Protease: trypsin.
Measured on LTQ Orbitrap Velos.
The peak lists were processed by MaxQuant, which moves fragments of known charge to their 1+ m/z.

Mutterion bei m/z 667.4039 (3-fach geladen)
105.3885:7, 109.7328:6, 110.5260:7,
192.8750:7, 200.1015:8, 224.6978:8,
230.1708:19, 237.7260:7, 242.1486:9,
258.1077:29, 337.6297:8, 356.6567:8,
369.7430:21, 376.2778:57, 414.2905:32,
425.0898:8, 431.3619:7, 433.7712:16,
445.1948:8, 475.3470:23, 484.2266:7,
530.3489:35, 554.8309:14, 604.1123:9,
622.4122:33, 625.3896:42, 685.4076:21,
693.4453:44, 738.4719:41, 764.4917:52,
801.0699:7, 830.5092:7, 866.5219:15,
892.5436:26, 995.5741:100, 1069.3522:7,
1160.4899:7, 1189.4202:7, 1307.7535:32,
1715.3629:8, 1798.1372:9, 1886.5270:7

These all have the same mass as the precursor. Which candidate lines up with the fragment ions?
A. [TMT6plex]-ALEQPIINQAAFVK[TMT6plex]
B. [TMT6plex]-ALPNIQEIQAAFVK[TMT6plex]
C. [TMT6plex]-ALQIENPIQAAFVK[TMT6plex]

[TMT6plex]-ALPNIQEIQAAFVK[TMT6plex], listed as B.

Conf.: 99%
Peak assignments: 995.5741: b7, 376.2778: y1, 764.4917: y5, 693.4453: y4, 625.3896: b4, 738.4719: b5, 622.4122: y3, 1307.7535: b10, 414.2905: b2, 258.1077: int QE, 892.5436: y6, 475.3470: y2, 230.1708: tag ion, 866.5219: b6, 242.1486: int IQ, 200.1015: int QA